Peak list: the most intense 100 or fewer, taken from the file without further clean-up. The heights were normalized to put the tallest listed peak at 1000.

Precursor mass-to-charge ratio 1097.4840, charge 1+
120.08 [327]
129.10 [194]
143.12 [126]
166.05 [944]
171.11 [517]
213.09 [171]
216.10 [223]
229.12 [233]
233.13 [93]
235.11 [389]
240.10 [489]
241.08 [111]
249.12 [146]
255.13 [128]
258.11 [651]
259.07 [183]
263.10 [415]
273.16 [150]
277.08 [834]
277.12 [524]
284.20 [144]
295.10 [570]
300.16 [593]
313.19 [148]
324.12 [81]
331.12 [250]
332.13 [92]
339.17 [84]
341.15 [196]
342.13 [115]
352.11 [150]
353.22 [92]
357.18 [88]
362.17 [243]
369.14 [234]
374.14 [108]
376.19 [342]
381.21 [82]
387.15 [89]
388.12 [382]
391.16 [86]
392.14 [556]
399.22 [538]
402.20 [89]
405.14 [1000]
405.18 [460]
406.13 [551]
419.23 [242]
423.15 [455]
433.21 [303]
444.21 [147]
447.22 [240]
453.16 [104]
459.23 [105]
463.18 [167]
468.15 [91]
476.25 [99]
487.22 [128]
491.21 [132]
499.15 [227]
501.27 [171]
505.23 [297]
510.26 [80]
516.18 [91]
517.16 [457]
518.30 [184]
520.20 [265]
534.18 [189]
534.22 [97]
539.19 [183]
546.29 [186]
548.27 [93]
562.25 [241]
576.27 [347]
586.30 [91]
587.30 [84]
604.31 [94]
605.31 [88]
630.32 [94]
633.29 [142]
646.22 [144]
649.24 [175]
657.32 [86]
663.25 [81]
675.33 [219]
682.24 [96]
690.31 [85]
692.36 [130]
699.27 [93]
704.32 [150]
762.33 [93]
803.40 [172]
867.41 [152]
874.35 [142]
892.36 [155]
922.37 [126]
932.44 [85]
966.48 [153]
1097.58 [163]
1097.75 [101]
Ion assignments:
166.05,y(1) +M(ox)
295.10,y(2) +E
423.15,y(3) +Q
699.27,y(5) +FE
171.11,b(2) +VA
284.20,b(3) +L
399.22,b(4) +D
546.29,b(5) +F
675.33,b(6) +E
803.40,b(7) +Q
932.44,b(8) +E
277.08,y(2)-H2O
405.14,y(3)-H2O
534.18,y(4)-H2O
682.24,y(5)-NH3
381.21,b(4)-H2O
657.32,b(6)-H2O
143.12,a(2)
518.30,a(5)
300.16,ALD internal
374.14,DFE-H2O internal
376.19,LDF internal
392.14,DFE internal
405.18,FEQ internal
447.22,ALDF internal
505.23,LDFE internal
520.20,DFEQ internal
534.22,FEQE internal
120.08,immonium F
Sequence: VALDFEQEM(ox)
Assignment confidence: firm
Modified residues: oxidation on M9 | Formula: C47H72N10O18S | Calculated mass: 1096.4747 Da | Cleavages seen: 7 of 8 | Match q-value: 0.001 | Precursor neutral mass: 1096.477 Da

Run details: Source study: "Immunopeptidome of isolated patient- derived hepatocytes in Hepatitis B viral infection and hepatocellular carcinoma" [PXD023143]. The biological source of the sample is Homo sapiens. Sample conditions: extract: HLA-I bound peptides (immunoprecipitation). The workflow contained no protease digestion step. These are HCD spectra acquired on Orbitrap Fusion Lumos.